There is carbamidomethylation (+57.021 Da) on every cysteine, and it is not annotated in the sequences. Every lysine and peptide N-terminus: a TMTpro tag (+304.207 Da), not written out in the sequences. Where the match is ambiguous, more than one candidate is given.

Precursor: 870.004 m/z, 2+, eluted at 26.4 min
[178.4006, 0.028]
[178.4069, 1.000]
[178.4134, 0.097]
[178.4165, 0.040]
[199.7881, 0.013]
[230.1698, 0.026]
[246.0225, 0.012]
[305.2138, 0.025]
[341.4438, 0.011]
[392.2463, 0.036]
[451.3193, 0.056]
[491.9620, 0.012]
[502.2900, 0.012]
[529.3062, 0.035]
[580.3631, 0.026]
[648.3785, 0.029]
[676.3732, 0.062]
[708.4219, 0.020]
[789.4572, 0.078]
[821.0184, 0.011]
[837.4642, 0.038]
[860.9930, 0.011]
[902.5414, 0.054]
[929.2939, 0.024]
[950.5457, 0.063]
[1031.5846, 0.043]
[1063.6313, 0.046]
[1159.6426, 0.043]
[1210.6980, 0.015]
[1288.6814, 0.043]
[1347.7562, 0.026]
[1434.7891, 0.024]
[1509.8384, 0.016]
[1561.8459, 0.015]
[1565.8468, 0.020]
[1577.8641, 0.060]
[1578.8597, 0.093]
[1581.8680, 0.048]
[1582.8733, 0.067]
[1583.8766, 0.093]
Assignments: y1 (451.32), y2 (580.36), y3 (708.42), y4 (837.46), y5 (950.55), y6 (1063.63), y7 (1210.70), y8 (1347.76), b1 (392.25), b2 (529.31), b3 (676.37), b4 (789.46), b5 (902.54), b6 (1031.58), b7 (1159.64), b8 (1288.68), a3 (648.38), parent-18(2+) (860.99), intact tag (305.21)
Proposed peptides:
  SHFLLEQEK	secure, 99%
PTMs: only the fixed ones; Matched intensity: 30%; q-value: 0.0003; Neutral mass: 1737.993 Da; Stretches of unproven order: none

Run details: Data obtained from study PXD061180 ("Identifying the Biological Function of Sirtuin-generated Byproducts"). Species of origin: Homo sapiens. Conditions of this sample: strain: HCT116; material: cell lysate; extract: soluble fraction after 48-58 °C heat gradient; multiplexed treatments: water control, O-acetyl-ADP-ribose, ADP-ribose, nicotinamide, NAD, AMP (1 mM each). The enzyme used for digestion was trypsin. Instrument: Orbitrap Fusion Lumos, HCD.